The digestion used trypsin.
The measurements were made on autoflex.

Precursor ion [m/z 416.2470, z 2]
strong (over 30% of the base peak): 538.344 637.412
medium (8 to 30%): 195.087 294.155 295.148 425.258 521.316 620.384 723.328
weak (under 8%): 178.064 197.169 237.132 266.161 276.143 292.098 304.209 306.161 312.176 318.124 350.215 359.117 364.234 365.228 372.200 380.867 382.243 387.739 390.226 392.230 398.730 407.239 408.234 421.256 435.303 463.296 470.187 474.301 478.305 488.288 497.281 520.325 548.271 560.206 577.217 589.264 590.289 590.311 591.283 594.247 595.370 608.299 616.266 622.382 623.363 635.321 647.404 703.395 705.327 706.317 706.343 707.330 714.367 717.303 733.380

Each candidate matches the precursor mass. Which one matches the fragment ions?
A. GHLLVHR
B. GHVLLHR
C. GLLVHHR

Best fit: B

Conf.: 0.99
Peak assignments: 637.412 y5, 538.344 y4, 620.384 y5-NH3, 425.258 y3, 521.316 y4-NH3, 295.148 y2-NH3, 195.087 b2, 294.155 b3, 407.239 b4, 408.234 y3-NH3, 387.739 y6^2, 364.234 int. LLH, 312.176 y2, 350.215 int. HVL, 520.325 b5, 237.132 int. HV, 266.161 a3, 276.143 b3-H2O